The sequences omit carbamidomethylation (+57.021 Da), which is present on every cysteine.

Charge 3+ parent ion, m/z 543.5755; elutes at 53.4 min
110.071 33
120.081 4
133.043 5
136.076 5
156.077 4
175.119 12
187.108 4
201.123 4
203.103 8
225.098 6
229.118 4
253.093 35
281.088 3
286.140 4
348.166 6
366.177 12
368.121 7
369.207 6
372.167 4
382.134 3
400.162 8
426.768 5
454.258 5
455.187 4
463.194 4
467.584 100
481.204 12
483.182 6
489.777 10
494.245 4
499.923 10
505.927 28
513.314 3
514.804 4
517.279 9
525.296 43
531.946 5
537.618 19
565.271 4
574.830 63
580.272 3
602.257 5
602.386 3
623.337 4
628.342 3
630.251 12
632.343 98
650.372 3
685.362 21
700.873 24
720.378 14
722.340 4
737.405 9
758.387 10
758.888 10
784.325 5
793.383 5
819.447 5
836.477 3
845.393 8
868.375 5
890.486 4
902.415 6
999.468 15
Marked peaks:
y4	513.314
y5 +D	628.342
y6 +G	685.362
y7 +C	845.393
y8 +G	902.415
y9 +P	999.468
b4	483.182
b5 +F	630.251
b7 +PG	784.325
a2	203.103
a4	455.187
a5	602.257
immonium H	110.071
immonium F	120.081
immonium C(cam)	133.043
Candidate: TEDHFPGCGDRPQL, 0.99
Elemental formula: C68H101N21O24S; Theoretical neutral mass: 1627.7049 Da; Share of listed intensity explained: 17%; Precursor neutral mass: 1627.705 Da; Order not shown by the fragments: T1-H4, R11-L14
Further peaks fit a co-eluting peptide: LDHDVAAAVSGVYRR [z=3] - y1 175.119, b2 229.118, b3 366.177, b4 481.204, b5 580.272, y5 650.372, y6 737.405, b8 793.383, y7 836.477

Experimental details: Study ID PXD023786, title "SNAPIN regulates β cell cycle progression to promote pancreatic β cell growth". The origin of the sample is Mus musculus. Protease used: trypsin. The measurements used Orbitrap Fusion Lumos as the mass spectrometer and HCD for fragmentation.